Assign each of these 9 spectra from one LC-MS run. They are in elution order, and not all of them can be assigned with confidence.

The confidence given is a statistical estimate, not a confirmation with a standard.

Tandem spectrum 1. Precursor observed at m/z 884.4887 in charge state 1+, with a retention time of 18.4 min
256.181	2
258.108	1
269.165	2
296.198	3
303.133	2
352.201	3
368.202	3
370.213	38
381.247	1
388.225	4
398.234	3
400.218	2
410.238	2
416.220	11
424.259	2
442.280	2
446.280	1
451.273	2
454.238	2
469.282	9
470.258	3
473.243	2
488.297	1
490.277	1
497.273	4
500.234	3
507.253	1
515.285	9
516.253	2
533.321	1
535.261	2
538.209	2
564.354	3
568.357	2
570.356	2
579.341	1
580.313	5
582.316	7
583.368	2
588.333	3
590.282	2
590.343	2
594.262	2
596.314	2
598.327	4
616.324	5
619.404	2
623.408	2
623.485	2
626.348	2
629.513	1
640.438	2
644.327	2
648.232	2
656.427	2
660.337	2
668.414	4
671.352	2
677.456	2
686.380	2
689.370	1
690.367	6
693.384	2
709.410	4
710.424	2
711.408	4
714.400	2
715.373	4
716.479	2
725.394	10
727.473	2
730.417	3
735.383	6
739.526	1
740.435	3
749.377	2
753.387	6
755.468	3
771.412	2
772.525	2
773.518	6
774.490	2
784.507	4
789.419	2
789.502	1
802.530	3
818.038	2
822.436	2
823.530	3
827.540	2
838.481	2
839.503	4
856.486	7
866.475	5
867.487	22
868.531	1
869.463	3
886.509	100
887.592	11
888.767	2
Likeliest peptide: SSQLVTHL
Reliability: highly likely, 95%
Modified residues: none
Calculated monoisotopic mass: 883.4763 Da
Bonds covered: 6 of 7
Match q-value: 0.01
Measured neutral mass: 883.481 Da
Residues the ladder does not order: none
Peak assignments: y2 = 269.165, b3 = 303.133, y3-H2O = 352.201, y3 = 370.213, a4 = 388.225, b4 = 416.220, y4-H2O = 451.273, y4 = 469.282, b5-H2O = 497.273, b5 = 515.285, y5-H2O = 564.354, a6 = 588.333, b6-H2O = 598.327, b6 = 616.324, y6-NH3 = 693.384, y6 = 710.424, a7 = 725.394, b7-H2O = 735.383, b7 = 753.387, precursor-H2O = 866.475, precursor-NH3 = 867.487

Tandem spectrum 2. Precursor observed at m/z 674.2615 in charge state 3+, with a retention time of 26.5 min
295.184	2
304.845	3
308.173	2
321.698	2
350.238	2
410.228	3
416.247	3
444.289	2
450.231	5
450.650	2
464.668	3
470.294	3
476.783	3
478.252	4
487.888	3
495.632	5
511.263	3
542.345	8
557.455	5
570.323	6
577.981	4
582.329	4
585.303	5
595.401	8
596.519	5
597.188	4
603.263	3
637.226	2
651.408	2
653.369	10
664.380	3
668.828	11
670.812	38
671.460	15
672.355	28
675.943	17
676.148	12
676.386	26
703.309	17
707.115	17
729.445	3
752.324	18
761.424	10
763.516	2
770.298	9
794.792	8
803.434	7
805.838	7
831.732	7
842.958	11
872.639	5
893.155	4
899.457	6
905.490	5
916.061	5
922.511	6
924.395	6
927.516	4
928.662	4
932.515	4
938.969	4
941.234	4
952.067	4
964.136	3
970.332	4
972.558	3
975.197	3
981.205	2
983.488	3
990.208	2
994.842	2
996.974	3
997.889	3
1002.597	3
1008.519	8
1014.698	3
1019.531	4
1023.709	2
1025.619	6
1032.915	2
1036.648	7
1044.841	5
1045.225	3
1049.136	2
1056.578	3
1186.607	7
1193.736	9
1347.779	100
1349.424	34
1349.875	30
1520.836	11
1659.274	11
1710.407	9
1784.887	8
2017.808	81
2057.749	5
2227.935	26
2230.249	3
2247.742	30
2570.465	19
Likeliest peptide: no reliable match
Measured neutral mass: 2019.763 Da

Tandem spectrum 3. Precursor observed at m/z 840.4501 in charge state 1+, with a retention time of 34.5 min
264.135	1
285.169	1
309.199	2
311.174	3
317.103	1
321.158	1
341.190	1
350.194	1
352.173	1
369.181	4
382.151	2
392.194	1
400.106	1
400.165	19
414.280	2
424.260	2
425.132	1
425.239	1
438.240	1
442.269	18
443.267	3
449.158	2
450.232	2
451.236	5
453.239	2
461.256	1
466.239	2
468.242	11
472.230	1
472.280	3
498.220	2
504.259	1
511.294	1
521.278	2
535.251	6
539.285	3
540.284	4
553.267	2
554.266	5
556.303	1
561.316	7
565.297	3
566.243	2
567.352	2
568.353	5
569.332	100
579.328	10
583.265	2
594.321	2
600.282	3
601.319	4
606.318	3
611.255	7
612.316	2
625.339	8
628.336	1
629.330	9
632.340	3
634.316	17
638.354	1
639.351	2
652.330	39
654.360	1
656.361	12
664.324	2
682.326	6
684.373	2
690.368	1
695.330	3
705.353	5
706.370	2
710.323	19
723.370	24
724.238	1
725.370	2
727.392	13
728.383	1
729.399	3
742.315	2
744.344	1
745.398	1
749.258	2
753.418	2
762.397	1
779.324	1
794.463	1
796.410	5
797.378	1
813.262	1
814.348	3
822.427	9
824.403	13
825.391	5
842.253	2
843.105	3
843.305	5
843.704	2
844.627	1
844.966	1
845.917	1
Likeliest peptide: SPSPPSVAV
Reliability: highly likely, 95%
Modified residues: none
Calculated monoisotopic mass: 839.4389 Da
Bonds covered: 8 of 8
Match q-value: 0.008
Measured neutral mass: 839.443 Da
Residues the ladder does not order: none
Peak assignments: b4 = 369.181, a5 = 438.240, b5 = 466.239, y5 = 472.280, b6-H2O = 535.251, b6 = 553.267, internal PSPPSV = 565.297, y6 = 569.332, b7-H2O = 634.316, y7-H2O = 638.354, b7 = 652.330, y7 = 656.361, b8-H2O = 705.353, b8 = 723.370, y8 = 753.418, precursor-H2O = 822.427

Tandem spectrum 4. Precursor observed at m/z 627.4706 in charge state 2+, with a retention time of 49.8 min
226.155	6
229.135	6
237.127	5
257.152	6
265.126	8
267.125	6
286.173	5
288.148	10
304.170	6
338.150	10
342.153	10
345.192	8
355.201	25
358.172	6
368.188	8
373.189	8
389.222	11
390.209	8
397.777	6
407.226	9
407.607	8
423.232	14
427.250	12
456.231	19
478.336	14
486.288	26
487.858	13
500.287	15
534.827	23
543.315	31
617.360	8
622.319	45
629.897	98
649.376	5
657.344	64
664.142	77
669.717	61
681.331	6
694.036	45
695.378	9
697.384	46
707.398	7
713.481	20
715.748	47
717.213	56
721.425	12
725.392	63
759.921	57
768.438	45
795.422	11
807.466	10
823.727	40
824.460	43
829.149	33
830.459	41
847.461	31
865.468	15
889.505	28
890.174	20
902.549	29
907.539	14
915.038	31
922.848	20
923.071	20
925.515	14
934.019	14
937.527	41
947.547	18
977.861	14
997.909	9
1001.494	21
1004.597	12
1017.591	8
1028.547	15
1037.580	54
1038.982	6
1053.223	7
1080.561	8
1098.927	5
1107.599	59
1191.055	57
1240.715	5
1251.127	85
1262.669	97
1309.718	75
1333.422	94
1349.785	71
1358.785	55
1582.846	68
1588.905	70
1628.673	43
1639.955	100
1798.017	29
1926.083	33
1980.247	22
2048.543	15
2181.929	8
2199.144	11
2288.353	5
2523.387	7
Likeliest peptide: unidentified
Measured neutral mass: 1252.927 Da

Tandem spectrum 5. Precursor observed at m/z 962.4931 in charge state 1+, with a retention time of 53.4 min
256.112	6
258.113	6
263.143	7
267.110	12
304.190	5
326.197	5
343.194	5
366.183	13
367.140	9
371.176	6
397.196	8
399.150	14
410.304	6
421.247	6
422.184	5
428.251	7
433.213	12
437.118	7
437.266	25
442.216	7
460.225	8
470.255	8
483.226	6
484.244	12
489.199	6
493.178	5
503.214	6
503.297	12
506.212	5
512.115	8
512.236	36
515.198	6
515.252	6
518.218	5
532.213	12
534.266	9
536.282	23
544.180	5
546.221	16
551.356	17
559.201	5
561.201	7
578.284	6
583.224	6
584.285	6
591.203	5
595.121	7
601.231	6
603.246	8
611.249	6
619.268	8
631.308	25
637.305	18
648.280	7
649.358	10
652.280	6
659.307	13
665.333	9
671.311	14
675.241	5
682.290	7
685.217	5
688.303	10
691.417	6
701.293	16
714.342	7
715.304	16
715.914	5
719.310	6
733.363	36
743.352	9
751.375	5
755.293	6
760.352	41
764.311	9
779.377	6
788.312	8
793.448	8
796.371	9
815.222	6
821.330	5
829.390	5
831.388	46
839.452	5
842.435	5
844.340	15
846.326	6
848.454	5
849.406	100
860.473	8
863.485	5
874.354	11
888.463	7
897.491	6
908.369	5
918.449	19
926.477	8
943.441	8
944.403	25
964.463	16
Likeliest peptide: IPDGEFTAL
Reliability: highly likely, 95%
Modified residues: none
Calculated monoisotopic mass: 961.4757 Da
Bonds covered: 5 of 8
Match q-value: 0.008
Measured neutral mass: 961.486 Da
Residues the ladder does not order: P2-E5
Peak assignments: y3 = 304.190, internal PDGE = 399.150, a5 = 484.244, b5 = 512.236, internal PDGEF = 546.221, a6 = 631.308, b6 = 659.307, b7 = 760.352, b8 = 831.388, y8 = 849.406

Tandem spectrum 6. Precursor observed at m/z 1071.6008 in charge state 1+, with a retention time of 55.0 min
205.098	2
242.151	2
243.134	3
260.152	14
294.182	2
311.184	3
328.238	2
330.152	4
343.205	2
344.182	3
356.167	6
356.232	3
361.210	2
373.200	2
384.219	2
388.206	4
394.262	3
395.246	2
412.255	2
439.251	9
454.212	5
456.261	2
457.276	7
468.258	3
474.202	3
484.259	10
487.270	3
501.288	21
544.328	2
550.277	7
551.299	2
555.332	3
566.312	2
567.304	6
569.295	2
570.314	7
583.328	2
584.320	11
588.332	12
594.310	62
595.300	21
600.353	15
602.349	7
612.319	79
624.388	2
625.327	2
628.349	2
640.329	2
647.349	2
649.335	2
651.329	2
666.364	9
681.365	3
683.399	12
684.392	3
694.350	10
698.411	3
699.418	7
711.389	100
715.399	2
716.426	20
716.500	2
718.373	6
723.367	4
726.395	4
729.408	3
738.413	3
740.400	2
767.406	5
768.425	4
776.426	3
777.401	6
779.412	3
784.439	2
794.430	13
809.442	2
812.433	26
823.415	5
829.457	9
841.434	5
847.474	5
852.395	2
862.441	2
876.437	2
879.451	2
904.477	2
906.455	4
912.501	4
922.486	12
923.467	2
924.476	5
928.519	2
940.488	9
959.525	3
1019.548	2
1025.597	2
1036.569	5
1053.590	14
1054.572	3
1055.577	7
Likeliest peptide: (-17.03)-QLMKQVTQL
Reliability: almost certain, 98%
Modified residues: cyclisation to pyroglutamate on the N-terminus
Calculated monoisotopic mass: 1070.5794 Da
Bonds covered: 7 of 8
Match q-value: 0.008
Measured neutral mass: 1070.594 Da
Residues the ladder does not order: Q1-L2
Peak assignments: y2-H2O = 242.151, y2 = 260.152, b3 = 356.167, internal KQV = 356.232, y3 = 361.210, internal MKQ = 388.206, a4 = 456.261, internal KQVT = 457.276, b4 = 484.259, internal MKQV = 487.270, internal LMKQ = 501.288, y5-H2O = 570.314, a5 = 584.320, y5 = 588.332, b5-H2O = 594.310, b5-NH3 = 595.300, b5 = 612.319, a6 = 683.399, a6 13C = 684.392, b6-NH3 = 694.350, y6-H2O = 698.411, y6-NH3 = 699.418, b6 = 711.389, y6 = 716.426, a7 = 784.439, b7-H2O = 794.430, b7 = 812.433, y7-H2O = 829.457, y7 = 847.474, a8 = 912.501, b8-H2O = 922.486, b8-NH3 = 923.467, b8 = 940.488, precursor-H2O = 1053.590, precursor-NH3 = 1054.572

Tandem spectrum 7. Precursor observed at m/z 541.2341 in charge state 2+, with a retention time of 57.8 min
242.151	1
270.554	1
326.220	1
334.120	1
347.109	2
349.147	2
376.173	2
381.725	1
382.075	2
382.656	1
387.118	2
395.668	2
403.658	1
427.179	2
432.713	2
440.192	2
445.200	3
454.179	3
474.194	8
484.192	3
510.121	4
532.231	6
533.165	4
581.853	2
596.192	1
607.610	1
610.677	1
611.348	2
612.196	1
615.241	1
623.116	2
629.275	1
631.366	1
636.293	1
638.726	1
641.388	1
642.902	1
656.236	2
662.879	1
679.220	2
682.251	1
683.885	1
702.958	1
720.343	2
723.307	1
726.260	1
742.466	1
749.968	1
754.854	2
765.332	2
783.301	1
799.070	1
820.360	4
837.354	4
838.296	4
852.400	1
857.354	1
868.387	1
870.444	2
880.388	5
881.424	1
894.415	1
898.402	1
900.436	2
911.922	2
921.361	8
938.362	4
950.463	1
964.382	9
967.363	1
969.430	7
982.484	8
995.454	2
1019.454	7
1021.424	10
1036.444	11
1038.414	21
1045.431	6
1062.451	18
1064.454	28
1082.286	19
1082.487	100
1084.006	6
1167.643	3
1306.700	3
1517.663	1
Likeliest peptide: no reliable match
Measured neutral mass: 1080.454 Da

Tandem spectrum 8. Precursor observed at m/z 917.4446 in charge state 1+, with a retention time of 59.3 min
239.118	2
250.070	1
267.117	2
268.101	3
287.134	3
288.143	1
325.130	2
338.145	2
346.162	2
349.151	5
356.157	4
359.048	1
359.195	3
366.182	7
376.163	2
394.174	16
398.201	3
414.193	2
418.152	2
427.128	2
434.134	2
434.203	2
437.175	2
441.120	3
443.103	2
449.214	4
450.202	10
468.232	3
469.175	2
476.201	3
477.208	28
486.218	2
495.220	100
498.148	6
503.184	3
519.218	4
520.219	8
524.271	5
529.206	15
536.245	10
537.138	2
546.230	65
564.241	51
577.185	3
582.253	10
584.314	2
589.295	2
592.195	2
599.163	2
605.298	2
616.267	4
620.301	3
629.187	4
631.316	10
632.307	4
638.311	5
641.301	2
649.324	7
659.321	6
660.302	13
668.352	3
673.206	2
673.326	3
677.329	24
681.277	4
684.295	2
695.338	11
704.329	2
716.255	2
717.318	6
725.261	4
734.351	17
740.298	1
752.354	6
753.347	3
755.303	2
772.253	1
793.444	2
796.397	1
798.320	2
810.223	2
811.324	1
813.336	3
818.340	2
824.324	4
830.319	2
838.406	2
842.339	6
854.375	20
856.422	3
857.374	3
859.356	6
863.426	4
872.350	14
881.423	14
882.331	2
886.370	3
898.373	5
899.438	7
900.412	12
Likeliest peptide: (-17.03)-QPANTSLGF
Reliability: highly likely, 95%
Modified residues: cyclisation to pyroglutamate on the N-terminus
Calculated monoisotopic mass: 916.4290 Da
Bonds covered: 6 of 8
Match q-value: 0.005
Measured neutral mass: 916.437 Da
Residues the ladder does not order: Q1-A3
Peak assignments: internal ANT = 287.134, internal TSLG = 359.195, a4 = 366.182, b4-H2O = 376.163, b4 = 394.174, b5-H2O = 477.208, b5 = 495.220, y5 = 524.271, b6-H2O = 564.241, b6 = 582.253, y6-H2O = 620.301, y6 = 638.311, b7-H2O = 677.329, b7 = 695.338, b8-H2O = 734.351, b8 = 752.354, b8 13C = 753.347, precursor-H2O = 899.438, precursor-NH3 = 900.412

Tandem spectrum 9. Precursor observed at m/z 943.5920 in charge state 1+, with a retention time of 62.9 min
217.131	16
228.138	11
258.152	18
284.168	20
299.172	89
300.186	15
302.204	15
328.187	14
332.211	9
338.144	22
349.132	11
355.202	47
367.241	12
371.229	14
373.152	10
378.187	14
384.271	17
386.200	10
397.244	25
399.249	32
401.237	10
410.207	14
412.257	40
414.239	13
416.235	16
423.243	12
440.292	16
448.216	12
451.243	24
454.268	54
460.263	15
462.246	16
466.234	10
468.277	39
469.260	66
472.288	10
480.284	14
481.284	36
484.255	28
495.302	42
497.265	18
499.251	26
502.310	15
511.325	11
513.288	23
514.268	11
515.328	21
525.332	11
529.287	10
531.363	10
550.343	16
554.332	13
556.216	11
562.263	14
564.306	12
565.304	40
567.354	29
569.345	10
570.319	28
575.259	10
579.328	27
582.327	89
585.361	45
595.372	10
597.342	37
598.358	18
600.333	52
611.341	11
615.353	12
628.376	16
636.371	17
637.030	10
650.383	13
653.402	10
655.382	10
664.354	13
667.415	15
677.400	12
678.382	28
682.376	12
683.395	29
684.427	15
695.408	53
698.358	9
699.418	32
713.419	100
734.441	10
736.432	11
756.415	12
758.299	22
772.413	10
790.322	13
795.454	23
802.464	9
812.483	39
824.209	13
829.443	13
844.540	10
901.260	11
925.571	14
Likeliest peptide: VQAITSLVL
Reliability: almost certain, 98%
Modified residues: none
Calculated monoisotopic mass: 942.5750 Da
Bonds covered: 8 of 8
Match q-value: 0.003
Measured neutral mass: 942.585 Da
Residues the ladder does not order: none
Peak assignments: b2 = 228.138, b3 = 299.172, internal TSLV = 401.237, b4 = 412.257, internal QAIT = 414.239, b5-H2O = 495.302, b5 = 513.288, b6-H2O = 582.327, b6 = 600.333, b7-H2O = 695.408, b7 = 713.419, b8-NH3 = 795.454, b8 = 812.483, y8 = 844.540, precursor-H2O = 925.571

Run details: The sample was obtained from Homo sapiens. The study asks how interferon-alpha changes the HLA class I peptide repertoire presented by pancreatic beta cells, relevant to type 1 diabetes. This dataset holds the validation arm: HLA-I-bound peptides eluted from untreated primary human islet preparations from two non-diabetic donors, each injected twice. Experimental condition: material: pancreatic islets; clinical group: non-diabetic donor; treatment: none (untreated); extract: HLA class I-bound peptides (W6/32 immunoprecipitation). Proteolytic digestion was not part of the sample preparation. Instrument used: timsTOF SCP.